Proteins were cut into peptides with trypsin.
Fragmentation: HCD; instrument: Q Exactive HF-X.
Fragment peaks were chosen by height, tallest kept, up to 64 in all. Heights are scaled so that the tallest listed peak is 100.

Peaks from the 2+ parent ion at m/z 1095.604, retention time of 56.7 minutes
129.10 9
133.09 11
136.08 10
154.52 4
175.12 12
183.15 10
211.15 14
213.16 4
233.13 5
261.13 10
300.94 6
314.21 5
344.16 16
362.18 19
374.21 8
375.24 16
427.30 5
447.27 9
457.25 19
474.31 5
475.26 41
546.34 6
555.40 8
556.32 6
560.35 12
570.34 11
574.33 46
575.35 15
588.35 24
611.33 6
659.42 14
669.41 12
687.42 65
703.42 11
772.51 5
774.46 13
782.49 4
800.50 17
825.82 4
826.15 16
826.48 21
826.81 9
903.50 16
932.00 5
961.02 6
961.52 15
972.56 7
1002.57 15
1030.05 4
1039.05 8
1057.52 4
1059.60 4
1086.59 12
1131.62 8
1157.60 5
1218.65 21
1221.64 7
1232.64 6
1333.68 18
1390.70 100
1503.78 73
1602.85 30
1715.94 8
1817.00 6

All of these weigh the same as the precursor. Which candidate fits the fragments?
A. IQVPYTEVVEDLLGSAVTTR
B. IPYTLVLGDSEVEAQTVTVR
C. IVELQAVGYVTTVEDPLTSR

B = IPYTLVLGDSEVEAQTVTVR. b and y ions with a match: 2 for A, 22 for B and 3 for C.

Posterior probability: 0.99
Annotation: y(1) 175.12, y(3) 375.24, y(4) 474.31, y(6) 703.42, y(7) 774.46, y(8) 903.50, y(9) 1002.57, y(10) 1131.62, y(11) 1218.65, y(12) 1333.68, y(13) 1390.70, y(14) 1503.78, y(15) 1602.85, y(16) 1715.94, y(17) 1817.00, y(19)²⁺ 1039.05, b(2) 211.15, b(3) 374.21, b(4) 475.26, b(5) 588.35, b(6) 687.42, b(7) 800.50, b(9) 972.56, y(19)-H2O²⁺ 1030.05, b(4)-H2O 457.25, b(5)-H2O 570.34, b(6)-H2O 669.41, b(7)-H2O 782.49, a(2) 183.15, a(4) 447.27, a(5) 560.35, a(6) 659.42, prec-H2O²⁺ 1086.59, int. LV 213.16, int. PY-CO 233.13, int. PY 261.13, int. TLV 314.21, int. PYT-H2O 344.16, int. PYT 362.18, int. TLVL 427.30, int. PYTLV 574.33, imm Y 136.08